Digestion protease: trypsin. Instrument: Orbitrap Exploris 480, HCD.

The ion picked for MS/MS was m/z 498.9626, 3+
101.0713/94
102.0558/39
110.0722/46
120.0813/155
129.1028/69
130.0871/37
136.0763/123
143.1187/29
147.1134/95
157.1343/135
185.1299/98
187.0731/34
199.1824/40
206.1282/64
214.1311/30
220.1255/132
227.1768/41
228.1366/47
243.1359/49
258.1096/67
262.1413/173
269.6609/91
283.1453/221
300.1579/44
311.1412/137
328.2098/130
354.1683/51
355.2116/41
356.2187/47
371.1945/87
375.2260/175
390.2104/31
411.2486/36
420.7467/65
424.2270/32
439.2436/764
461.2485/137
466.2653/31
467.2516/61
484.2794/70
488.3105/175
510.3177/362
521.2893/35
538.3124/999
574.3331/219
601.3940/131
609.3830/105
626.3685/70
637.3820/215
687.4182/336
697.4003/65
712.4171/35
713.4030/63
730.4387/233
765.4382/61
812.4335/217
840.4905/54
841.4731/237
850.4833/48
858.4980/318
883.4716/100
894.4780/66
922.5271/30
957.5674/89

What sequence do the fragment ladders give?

The precursor has m/z 498.9626 and charge 3+, which gives a neutral mass of 1493.866 Da.

y series, C-terminal end first, starting from the mass of water plus a proton (19.018):
y1 147.1134: +128.0956 = K
y2 262.1413: +115.0279 = D
y3 375.2260: +113.0847 = L/I
y4 488.3105: +113.0845 = L/I
y5 601.3940: +113.0835 = L/I
y6 730.4387: +129.0447 = E
y7 858.4980: +128.0593 = Q
y8 957.5674: +99.0694 = V
Remainder from the last y ion to MH+: 537.31 = an unresolved gap

b ions read from the N-terminal end; the starting point is a proton (1.007):
b2 214.1311: +213.1238 = possibly G + R, or N + V (order not shown)
b4 439.2436: +225.1125 = possibly P + Q (order not shown)
b5 538.3124: +99.0688 = V
b6 637.3820: +99.0696 = V
b7 765.4382: +128.0562 = Q
b8 894.4780: +129.0398 = E

Partial sequence: <213.1238><225.1125>VVQELLLDK. L = Leu or Ile.

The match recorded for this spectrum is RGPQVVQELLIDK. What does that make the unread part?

The gap of 213.1238 is RG, calculated 213.123.
The gap of 225.1125 is PQ, calculated 225.111.
Its calculated mass is 1493.857 Da, and the precursor gives 1493.866.

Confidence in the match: 99%
Peak labels: 101.0713 = imm(Q), 102.0558 = imm(E), 129.1028 = y1-H2O, 130.0871 = y1-NH3, 147.1134 = y1, 199.1824 = LL-CO internal, 214.1311 = b2, 220.1255 = b4 2+, 227.1768 = LL internal, 228.1366 = QV internal, 243.1359 = EL internal, 258.1096 = QE internal, 262.1413 = y2, 269.6609 = b5 2+, 356.2187 = ELL internal, 371.1945 = QEL internal, 375.2260 = y3, 411.2486 = a4, 420.7467 = y7-H2O 2+, 439.2436 = b4, 484.2794 = QELL internal, 488.3105 = y4, 510.3177 = a5, 521.2893 = b5-NH3, 538.3124 = b5, 601.3940 = y5, 609.3830 = a6, 637.3820 = b6, 730.4387 = y6, 765.4382 = b7, 840.4905 = y7-H2O, 841.4731 = y7-NH3, 858.4980 = y7, 894.4780 = b8, 957.5674 = y8
Likely co-fragmented peptide: FYLLASQR, charge 2, m/z 499.28; its peaks: 311.1412 = b2, 390.2104 = y3, 424.2270 = b3, 461.2485 = y4, 574.3331 = y5, 687.4182 = y6, 850.4833 = y7